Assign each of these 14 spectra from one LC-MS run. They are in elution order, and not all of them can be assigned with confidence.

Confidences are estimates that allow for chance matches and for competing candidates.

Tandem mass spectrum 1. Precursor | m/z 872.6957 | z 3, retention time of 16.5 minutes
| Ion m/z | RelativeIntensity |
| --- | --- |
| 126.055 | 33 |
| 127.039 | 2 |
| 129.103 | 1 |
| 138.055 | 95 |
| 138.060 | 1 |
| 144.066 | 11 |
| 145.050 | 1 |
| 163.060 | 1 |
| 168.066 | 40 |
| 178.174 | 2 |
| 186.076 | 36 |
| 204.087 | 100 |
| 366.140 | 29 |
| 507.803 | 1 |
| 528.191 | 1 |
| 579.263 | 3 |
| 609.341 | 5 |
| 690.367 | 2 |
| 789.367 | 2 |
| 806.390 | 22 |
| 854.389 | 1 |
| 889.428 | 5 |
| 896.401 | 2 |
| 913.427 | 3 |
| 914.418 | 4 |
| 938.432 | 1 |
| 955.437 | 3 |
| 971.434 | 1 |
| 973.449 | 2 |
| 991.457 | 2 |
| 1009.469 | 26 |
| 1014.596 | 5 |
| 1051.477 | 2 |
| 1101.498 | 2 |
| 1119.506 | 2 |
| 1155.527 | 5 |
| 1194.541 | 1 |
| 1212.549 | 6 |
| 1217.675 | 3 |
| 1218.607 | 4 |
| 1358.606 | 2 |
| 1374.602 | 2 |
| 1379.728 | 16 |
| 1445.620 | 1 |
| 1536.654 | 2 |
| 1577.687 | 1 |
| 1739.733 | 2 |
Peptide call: unassigned

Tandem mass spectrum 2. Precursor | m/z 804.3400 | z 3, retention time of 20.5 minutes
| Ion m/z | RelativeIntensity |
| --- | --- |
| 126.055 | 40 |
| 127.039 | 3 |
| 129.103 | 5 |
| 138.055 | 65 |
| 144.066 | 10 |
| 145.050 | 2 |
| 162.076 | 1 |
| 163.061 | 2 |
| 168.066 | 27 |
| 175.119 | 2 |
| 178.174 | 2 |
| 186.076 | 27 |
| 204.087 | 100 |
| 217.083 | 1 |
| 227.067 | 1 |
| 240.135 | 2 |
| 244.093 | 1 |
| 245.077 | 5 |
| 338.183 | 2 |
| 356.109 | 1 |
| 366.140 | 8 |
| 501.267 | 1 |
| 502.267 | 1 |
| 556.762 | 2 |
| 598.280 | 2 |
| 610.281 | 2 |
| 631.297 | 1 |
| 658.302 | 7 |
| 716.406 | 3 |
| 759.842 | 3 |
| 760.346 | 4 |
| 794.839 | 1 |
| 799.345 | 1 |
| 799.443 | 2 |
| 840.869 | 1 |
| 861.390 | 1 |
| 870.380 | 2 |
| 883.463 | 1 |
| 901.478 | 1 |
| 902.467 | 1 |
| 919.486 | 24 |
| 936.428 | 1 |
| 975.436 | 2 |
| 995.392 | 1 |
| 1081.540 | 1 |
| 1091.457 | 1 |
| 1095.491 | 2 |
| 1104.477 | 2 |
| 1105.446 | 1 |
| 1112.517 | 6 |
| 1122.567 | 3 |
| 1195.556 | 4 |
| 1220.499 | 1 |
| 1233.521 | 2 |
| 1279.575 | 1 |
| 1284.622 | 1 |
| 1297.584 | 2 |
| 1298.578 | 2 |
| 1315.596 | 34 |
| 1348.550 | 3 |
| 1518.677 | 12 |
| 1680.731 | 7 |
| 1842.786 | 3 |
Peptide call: KN(+1298.48)ASNMEYR
Posterior probability: 0.90
Lower-ranked matches: -
Peak identities: HexNAc fragment = 138.055; HexNAc fragment = 144.066; HexNAc-2H2O = 168.066; y1 = 175.119; HexNAc-H2O = 186.076; HexNAc = 204.087; y2 = 338.183; HexHexNAc = 366.140; Y0²⁺ = 556.762; Y1²⁺ = 658.302; Y2²⁺ = 759.842; Y2²⁺ isotope = 760.346; y6 = 799.345; Y3²⁺ = 840.869; y7 = 870.380; Y0 = 1112.517; Y1 = 1315.596; Y2 = 1518.677; Y3 = 1680.731; Y4 = 1842.786

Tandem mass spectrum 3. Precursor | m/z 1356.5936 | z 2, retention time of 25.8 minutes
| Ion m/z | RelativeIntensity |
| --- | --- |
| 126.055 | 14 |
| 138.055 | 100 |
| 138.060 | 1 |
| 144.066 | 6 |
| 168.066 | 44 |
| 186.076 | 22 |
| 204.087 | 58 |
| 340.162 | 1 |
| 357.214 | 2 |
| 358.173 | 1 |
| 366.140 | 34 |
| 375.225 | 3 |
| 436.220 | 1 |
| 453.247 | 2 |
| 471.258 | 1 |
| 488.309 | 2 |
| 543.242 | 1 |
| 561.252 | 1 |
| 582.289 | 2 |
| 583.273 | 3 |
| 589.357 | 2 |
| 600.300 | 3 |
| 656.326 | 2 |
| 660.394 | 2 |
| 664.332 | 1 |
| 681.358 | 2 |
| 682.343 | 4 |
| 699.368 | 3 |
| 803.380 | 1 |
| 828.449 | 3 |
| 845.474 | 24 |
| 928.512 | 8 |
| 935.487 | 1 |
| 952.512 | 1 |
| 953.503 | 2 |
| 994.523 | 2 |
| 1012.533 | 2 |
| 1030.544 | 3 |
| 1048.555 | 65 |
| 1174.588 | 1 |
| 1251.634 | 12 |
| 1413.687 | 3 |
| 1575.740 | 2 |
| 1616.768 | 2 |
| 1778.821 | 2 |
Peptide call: ANATIEVK carrying about 1867 Da of N-glycan of unsettled composition
Posterior probability: 0.90
Lower-ranked matches: -
Peak identities: HexNAc fragment = 138.055; HexNAc fragment = 144.066; HexNAc-2H2O = 168.066; HexNAc-H2O = 186.076; HexNAc = 204.087; b4-H2O = 340.162; y3-H2O = 357.214; b4 = 358.173; HexHexNAc = 366.140; y3 = 375.225; b5-H2O = 453.247; b5 = 471.258; y4 = 488.309; b6-H2O = 582.289; b6-NH3 = 583.273; y5 = 589.357; b6 = 600.300; y6 = 660.394; b7-H2O = 681.358; b7-NH3 = 682.343; b7 = 699.368; Y0 = 845.474; Y1 = 1048.555; Y2 = 1251.634; Y3 = 1413.687; Y4 = 1575.740

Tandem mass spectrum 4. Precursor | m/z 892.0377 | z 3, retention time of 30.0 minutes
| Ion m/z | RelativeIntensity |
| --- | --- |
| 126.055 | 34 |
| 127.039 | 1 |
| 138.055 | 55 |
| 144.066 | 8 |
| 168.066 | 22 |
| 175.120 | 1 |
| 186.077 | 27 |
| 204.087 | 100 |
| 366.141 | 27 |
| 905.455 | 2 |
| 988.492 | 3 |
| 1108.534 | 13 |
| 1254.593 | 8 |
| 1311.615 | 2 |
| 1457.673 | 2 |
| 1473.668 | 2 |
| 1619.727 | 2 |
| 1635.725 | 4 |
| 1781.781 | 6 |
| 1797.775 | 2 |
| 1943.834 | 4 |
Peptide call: unknown

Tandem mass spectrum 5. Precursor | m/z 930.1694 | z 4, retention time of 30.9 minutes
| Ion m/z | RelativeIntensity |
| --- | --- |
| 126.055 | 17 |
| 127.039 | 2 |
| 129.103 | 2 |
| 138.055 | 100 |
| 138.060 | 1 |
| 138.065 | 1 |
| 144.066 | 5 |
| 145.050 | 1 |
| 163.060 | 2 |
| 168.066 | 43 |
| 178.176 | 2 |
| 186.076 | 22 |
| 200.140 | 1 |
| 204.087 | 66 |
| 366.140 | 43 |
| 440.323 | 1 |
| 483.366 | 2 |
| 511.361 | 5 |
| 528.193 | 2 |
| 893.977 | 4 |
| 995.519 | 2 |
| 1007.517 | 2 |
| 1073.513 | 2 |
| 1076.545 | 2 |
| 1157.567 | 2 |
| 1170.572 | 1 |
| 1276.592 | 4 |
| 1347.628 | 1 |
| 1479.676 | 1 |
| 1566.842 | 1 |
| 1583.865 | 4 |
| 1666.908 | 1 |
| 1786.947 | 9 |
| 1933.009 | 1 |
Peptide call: no reliable match

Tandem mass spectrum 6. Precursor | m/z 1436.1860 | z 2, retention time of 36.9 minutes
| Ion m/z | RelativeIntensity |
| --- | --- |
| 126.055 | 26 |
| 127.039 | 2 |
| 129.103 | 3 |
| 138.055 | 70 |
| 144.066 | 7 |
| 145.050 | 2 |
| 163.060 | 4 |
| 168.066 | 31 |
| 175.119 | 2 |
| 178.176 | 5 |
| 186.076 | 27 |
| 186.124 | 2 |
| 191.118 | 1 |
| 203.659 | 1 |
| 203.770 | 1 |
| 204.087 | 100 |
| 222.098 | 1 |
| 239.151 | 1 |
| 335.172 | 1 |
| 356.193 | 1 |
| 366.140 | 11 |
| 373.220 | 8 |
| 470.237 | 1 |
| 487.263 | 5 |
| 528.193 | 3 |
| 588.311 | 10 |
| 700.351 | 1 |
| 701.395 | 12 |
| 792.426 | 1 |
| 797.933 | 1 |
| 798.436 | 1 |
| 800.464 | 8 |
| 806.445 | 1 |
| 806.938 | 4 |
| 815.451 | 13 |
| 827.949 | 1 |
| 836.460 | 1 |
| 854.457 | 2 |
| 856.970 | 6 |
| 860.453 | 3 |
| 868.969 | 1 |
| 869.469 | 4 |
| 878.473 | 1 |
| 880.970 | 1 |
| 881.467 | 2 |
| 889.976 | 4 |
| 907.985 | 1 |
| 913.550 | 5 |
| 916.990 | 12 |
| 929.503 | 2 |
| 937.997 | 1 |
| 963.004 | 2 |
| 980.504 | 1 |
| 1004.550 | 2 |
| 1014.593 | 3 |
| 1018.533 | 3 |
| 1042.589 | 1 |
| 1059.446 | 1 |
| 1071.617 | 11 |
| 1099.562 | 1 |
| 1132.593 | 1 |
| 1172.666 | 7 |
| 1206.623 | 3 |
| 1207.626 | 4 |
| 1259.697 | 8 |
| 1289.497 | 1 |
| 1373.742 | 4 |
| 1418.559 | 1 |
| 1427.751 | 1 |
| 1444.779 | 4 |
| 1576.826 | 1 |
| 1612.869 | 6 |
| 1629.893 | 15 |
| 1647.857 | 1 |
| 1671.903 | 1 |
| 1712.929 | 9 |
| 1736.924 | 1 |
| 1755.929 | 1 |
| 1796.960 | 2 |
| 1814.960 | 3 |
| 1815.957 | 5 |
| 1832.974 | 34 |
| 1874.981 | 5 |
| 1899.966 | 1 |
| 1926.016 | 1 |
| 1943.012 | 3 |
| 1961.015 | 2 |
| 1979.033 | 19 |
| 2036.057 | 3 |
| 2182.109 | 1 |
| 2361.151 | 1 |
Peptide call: GKAN(+1241.45)STGTLVITNPTR
Posterior probability: 0.90
Lower-ranked matches: -
Peak identities: HexNAc fragment = 138.055; HexNAc fragment = 144.066; HexNAc-2H2O = 168.066; y1 = 175.119; HexNAc-H2O = 186.076; b2 = 186.124; HexNAc = 204.087; b3-H2O = 239.151; y3-NH3 = 356.193; HexHexNAc = 366.140; y3 = 373.220; y4-NH3 = 470.237; y4 = 487.263; Hex2HexNAc = 528.193; y5 = 588.311; y6 = 701.395; y7 = 800.464; Y0²⁺ = 815.451; y8 = 913.550; Y1²⁺ = 916.990; b10 = 929.503; y9 = 1014.593; Y2²⁺ = 1018.533; b11 = 1042.589; y10 = 1071.617; Y3²⁺ = 1099.562; y11 = 1172.666; y12 = 1259.697; y13 = 1373.742; y14-NH3 = 1427.751; y14 = 1444.779; Y0 = 1629.893; Y1 = 1832.974; Y1+Fuc = 1979.033; Y2 = 2036.057; Y2+Fuc = 2182.109

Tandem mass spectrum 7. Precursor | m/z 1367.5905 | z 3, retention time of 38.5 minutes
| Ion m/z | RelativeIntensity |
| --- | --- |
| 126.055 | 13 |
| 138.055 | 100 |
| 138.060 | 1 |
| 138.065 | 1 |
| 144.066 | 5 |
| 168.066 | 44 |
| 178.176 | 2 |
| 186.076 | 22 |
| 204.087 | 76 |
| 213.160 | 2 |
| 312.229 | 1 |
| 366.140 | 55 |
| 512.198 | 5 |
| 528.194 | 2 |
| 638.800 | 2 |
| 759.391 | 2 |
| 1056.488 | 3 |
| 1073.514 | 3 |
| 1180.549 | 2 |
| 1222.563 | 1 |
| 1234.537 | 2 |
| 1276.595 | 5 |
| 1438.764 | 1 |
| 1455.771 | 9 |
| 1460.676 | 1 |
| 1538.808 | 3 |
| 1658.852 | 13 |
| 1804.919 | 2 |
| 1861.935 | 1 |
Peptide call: VLVAPPSEEANTTK, glycosylated (about 2645 Da of glycan, composition uncertain)
Posterior probability: 0.90
Lower-ranked matches: -
Peak identities: HexNAc fragment = 138.055; HexNAc fragment = 144.066; HexNAc-2H2O = 168.066; HexNAc-H2O = 186.076; HexNAc = 204.087; b2 = 213.160; b3 = 312.229; HexHexNAc = 366.140; HexHexNAcFuc = 512.198; Hex2HexNAc = 528.194; y10-NH3 = 1056.488; y10 = 1073.514; Y0 = 1455.771; Y1 = 1658.852; Y1+Fuc = 1804.919; Y2 = 1861.935

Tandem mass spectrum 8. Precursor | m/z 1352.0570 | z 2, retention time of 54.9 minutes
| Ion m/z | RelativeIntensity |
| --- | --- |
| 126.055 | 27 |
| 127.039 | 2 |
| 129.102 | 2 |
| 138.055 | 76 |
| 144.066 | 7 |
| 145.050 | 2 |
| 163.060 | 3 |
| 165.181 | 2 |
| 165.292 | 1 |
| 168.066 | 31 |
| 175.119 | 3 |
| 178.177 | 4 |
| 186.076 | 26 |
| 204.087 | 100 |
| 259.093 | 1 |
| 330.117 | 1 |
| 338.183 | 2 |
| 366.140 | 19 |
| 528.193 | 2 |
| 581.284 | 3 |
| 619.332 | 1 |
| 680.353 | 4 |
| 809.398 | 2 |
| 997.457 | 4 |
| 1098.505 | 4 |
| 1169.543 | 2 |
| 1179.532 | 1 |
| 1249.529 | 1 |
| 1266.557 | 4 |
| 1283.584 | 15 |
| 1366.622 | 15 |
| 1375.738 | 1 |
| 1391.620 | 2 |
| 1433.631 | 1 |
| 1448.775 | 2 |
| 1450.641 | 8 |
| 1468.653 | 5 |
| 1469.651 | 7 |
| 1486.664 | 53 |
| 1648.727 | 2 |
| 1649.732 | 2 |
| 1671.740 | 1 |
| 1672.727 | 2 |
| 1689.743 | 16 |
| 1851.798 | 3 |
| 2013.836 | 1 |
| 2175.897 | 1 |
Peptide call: NATGMEVGWYR carrying about 1420 Da of N-glycan of unsettled composition
Posterior probability: 0.90
Lower-ranked matches: -
Peak identities: HexNAc fragment = 138.055; HexNAc fragment = 144.066; HexNAc-2H2O = 168.066; y1 = 175.119; HexNAc-H2O = 186.076; HexNAc = 204.087; y2 = 338.183; HexHexNAc = 366.140; Hex2HexNAc = 528.193; y4 = 581.284; y5 = 680.353; y6 = 809.398; y8 = 997.457; y9 = 1098.505; y10 = 1169.543; Y0 = 1283.584; Y1 = 1486.664; Y2 = 1689.743; Y3 = 1851.798; Y4 = 2013.836; Y5 = 2175.897

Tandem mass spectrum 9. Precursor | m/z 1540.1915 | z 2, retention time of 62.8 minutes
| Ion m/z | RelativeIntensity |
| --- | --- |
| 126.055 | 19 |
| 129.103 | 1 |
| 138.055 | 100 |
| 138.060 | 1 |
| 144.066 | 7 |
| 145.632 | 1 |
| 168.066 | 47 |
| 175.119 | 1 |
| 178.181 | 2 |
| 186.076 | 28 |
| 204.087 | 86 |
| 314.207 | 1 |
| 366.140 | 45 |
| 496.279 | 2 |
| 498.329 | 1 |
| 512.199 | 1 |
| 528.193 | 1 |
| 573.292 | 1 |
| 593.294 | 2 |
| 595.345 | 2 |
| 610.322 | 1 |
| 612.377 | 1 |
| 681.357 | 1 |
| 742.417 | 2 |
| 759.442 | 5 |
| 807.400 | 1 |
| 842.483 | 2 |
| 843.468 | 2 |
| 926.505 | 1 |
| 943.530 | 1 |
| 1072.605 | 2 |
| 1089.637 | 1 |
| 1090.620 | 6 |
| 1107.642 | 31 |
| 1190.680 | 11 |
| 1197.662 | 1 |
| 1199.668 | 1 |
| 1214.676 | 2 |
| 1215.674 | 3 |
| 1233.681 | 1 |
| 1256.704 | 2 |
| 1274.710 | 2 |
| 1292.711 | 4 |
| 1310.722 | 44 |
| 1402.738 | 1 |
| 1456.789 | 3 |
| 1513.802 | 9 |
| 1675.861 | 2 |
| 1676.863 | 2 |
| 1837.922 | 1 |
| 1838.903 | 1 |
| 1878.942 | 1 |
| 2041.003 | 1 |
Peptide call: VLTLAN(+1971.72)FTTK
Posterior probability: 0.90
Lower-ranked matches: -
Peak identities: y1-H2O = 129.103; HexNAc fragment = 138.055; HexNAc fragment = 144.066; HexNAc-2H2O = 168.066; HexNAc-H2O = 186.076; HexNAc = 204.087; b3 = 314.207; HexHexNAc = 366.140; y4 = 496.279; b5 = 498.329; HexHexNAcFuc = 512.199; Hex2HexNAc = 528.193; y5-NH3 = 593.294; b6-NH3 = 595.345; y5 = 610.322; b6 = 612.377; y6 = 681.357; b7-NH3 = 742.417; b7 = 759.442; b8-H2O = 842.483; b8-NH3 = 843.468; b9-H2O = 943.530; Y0 = 1107.642; Y1 = 1310.722; Y1+Fuc = 1456.789; Y2 = 1513.802; Y3 = 1675.861; Y3 isotope = 1676.863; Y4 = 1837.922

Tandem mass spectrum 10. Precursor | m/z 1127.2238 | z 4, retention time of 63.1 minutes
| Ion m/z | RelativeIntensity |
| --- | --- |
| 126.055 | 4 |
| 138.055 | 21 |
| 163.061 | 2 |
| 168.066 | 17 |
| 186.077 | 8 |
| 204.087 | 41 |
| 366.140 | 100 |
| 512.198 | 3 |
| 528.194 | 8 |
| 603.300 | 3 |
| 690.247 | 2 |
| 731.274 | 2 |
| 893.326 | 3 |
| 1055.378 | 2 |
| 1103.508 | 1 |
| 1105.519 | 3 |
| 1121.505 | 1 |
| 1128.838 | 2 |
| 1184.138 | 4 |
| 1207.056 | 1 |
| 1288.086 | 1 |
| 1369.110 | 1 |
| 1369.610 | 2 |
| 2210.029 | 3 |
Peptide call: no peptide assigned

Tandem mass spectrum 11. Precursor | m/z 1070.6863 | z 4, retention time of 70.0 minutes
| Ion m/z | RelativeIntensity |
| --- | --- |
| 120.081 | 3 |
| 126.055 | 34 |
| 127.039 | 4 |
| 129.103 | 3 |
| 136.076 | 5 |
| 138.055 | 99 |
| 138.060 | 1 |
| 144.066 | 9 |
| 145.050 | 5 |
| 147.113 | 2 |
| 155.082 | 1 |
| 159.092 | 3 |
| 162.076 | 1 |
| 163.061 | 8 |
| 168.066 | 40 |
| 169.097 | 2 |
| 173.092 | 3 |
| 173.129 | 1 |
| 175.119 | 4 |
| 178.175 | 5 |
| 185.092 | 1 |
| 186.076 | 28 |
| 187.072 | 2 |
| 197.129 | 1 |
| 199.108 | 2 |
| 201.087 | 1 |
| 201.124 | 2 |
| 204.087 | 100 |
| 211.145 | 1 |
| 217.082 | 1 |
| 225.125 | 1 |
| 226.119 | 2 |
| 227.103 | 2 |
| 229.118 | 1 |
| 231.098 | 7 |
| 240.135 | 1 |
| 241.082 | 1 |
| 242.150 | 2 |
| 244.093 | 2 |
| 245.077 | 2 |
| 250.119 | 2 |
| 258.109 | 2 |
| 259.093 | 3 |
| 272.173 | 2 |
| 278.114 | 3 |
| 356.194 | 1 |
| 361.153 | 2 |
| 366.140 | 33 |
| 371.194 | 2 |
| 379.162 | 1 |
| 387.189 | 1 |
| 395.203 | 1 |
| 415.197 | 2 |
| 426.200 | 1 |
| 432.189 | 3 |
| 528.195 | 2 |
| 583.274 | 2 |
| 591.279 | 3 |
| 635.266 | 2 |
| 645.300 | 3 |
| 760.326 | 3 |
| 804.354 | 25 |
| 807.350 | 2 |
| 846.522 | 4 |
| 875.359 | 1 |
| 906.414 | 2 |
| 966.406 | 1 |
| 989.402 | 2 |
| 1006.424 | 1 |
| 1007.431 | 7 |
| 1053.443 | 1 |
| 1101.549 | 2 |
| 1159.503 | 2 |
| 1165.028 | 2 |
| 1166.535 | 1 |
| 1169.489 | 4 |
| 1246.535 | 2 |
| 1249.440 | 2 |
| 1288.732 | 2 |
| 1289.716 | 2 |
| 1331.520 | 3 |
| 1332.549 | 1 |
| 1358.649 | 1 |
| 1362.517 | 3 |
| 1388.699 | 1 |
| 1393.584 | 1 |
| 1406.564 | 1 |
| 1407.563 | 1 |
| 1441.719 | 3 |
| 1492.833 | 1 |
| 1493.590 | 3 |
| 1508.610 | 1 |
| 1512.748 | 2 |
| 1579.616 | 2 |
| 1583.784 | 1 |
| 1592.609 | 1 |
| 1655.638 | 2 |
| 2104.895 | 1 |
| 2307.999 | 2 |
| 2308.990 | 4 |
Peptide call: LDWLGNC(+57.02)SGLNDDSYGYR plus an N-glycan near 2175 Da; its composition is open
Posterior probability: 0.90
Lower-ranked matches: -
Peak identities: immonium Y = 136.076; HexNAc fragment = 138.055; HexNAc fragment = 144.066; immonium W = 159.092; HexNAc-2H2O = 168.066; y1 = 175.119; HexNAc-H2O = 186.076; a2 = 201.124; HexNAc = 204.087; b2 = 229.118; HexHexNAc = 366.140; y3 = 395.203; b3 = 415.197; Hex2HexNAc = 528.195; y5 = 645.300; y6 = 760.326; y7 = 875.359; y8 = 989.402; y10 = 1159.503; y11 = 1246.535; y12 = 1406.564; y12 isotope = 1407.563; Y0 = 2104.895; Y1 = 2307.999; Y1 isotope = 2308.990

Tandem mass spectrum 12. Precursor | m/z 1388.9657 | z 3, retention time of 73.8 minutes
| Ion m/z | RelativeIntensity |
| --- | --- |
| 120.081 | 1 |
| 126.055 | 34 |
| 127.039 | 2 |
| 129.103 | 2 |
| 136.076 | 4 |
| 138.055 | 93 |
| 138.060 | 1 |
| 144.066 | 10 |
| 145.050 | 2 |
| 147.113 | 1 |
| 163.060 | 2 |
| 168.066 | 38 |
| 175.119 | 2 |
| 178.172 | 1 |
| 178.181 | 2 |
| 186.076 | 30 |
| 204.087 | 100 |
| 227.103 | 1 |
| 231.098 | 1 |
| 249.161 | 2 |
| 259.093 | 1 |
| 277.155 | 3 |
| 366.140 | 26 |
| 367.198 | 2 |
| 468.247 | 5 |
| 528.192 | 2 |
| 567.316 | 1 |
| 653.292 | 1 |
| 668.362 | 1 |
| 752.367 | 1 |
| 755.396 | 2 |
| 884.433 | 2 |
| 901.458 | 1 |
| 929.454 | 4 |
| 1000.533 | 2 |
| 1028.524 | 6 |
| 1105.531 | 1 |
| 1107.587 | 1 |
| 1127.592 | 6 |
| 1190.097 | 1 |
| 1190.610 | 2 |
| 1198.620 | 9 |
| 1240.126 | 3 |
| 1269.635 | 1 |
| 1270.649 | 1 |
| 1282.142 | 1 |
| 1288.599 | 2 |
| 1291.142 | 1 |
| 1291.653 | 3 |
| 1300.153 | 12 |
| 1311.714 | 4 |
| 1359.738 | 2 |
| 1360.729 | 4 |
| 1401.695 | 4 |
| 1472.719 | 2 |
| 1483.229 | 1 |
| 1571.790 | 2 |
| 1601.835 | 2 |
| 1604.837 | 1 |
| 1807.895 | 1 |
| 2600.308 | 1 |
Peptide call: YIITWDHVVALSNESTVTGYK, glycosylated (about 1769 Da of glycan, composition uncertain)
Posterior probability: 0.90
Lower-ranked matches: -
Peak identities: y1-H2O = 129.103; immonium Y = 136.076; HexNAc fragment = 138.055; HexNAc fragment = 144.066; y1 = 147.113; HexNAc-2H2O = 168.066; HexNAc-H2O = 186.076; HexNAc = 204.087; a2 = 249.161; b2 = 277.155; HexHexNAc = 366.140; y3 = 367.198; y4 = 468.247; Hex2HexNAc = 528.192; y5 = 567.316; y6 = 668.362; y7 = 755.396; y8 = 884.433; a7 = 901.458; b7 = 929.454; a8 = 1000.533; b8 = 1028.524; b9 = 1127.592; b10 = 1198.620; y12 = 1269.635; y12 isotope = 1270.649; Y1²⁺ = 1300.153; b11 = 1311.714; Y2²⁺ = 1401.695; y15 = 1604.837

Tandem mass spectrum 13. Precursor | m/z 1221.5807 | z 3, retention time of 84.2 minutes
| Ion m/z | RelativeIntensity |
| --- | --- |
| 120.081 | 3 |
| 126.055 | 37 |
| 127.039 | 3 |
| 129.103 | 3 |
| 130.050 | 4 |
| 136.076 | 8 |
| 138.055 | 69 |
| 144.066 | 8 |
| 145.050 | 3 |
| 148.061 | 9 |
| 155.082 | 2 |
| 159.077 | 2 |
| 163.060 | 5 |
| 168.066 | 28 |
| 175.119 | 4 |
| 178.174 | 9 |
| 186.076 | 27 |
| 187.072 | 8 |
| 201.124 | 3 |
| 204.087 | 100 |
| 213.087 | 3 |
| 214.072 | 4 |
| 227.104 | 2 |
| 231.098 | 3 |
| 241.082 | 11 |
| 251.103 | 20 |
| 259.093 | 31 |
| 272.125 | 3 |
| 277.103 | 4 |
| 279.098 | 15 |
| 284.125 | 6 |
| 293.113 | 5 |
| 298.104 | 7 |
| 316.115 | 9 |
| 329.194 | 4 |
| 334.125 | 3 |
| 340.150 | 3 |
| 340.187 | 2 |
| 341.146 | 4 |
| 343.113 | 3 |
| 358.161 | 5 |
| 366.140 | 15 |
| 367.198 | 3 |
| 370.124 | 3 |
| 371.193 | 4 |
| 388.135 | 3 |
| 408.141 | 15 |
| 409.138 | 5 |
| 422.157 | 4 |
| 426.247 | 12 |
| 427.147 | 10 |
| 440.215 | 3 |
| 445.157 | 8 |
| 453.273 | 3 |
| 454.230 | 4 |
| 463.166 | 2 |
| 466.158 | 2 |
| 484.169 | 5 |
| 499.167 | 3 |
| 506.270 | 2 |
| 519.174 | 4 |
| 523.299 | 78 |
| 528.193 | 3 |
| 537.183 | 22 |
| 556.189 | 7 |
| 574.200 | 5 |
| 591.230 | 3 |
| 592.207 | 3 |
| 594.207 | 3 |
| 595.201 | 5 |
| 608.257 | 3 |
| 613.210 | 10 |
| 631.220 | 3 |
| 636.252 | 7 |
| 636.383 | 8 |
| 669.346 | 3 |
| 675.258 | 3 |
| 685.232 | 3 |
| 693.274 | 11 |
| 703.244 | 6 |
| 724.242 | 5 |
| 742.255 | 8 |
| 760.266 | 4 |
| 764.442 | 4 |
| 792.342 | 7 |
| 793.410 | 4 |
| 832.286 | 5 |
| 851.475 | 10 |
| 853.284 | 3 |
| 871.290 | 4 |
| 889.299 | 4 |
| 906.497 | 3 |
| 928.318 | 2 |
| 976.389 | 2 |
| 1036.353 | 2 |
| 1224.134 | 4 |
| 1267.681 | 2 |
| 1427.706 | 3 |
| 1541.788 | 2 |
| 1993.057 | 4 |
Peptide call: none found

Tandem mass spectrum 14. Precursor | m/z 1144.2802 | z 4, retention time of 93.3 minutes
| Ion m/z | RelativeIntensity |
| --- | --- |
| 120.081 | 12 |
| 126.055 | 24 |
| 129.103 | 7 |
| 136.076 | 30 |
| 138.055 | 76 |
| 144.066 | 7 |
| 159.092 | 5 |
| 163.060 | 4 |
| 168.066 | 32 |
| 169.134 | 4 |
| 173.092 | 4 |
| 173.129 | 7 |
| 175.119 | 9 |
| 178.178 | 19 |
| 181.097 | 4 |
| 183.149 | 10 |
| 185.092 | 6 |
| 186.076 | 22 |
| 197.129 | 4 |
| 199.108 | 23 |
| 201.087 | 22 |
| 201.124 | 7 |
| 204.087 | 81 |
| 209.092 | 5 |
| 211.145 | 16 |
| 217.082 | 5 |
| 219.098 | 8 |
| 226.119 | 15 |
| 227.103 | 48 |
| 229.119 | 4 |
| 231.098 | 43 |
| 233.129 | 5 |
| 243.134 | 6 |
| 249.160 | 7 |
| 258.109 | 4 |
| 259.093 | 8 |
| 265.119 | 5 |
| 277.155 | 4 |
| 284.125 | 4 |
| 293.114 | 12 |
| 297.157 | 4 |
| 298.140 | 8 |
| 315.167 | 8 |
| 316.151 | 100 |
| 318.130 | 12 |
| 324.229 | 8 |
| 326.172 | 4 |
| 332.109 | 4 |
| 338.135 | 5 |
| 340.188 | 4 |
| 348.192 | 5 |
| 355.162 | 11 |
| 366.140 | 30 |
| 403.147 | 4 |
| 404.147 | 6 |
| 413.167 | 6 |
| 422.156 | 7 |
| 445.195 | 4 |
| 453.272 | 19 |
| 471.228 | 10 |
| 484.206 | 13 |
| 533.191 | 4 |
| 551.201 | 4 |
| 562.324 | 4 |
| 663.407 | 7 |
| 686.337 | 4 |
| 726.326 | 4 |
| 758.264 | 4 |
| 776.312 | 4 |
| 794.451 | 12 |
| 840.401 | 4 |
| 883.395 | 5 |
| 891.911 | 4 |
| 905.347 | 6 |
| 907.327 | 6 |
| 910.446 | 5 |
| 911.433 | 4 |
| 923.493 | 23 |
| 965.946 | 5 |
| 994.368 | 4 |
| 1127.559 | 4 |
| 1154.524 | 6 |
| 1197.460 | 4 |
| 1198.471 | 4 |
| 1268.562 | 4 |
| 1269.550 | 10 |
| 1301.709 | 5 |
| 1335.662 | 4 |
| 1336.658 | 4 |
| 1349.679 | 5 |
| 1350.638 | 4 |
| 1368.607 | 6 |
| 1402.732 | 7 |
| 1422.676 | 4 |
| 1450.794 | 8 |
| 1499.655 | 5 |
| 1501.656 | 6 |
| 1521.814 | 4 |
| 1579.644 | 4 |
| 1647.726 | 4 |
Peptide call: unidentified

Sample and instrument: The study develops StrucGP, an algorithm for interpreting site-specific N-glycan structures on intact glycopeptides from tandem mass spectra. Intact glycopeptides from mouse brain, Drosophila cells and a mixture of four standard glycoproteins were analysed, using different combinations of desalting and enrichment columns and exoglycosidase digestions (sialidase, fucosidase, hexosaminidase, galactosidase) to validate the structure assignments. The sample: organism: Mus musculus; material: brain; treatment: sialidase. The sample was digested using trypsin. Mass spectrometer Orbitrap Fusion Lumos, fragmentation HCD.